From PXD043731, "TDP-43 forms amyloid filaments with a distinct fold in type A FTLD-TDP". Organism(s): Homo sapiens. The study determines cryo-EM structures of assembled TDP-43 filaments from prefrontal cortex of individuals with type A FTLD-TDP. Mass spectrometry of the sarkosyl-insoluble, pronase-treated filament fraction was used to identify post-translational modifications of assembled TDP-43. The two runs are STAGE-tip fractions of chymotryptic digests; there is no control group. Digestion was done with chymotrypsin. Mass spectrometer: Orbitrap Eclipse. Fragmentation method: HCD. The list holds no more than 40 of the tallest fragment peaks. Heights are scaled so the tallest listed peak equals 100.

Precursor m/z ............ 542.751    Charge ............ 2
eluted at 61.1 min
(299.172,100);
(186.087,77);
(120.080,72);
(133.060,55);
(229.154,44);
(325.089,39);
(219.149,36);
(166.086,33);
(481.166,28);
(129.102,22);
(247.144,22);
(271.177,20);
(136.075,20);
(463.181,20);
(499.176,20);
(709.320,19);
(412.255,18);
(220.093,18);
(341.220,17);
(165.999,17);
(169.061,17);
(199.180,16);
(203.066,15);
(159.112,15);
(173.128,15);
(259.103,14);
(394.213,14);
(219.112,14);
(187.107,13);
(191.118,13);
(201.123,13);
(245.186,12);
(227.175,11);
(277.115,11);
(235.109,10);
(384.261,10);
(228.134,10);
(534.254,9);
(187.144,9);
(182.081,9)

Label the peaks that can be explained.
* 120.080 = immonium F
* 133.060 = y1+
* 203.066 = y2-NH3+
* 219.149 = a2+
* 220.093 = y2+
* 247.144 = b2+
* 259.103 = y3-H2O+
* 277.115 = y3+
* 394.213 = b3+
* 463.181 = int. FAED
* 709.320 = b6+

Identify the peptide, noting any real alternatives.
VFFAEDVGSN
Posterior probability: 0.99

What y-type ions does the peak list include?
y1, y2 and y3.

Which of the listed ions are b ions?
b2, b3 and b6.

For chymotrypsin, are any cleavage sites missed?
2; cleavage was missed after F2 and F3.

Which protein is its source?
Amyloid-beta precursor protein (APP, P05067), residues 689 to 698.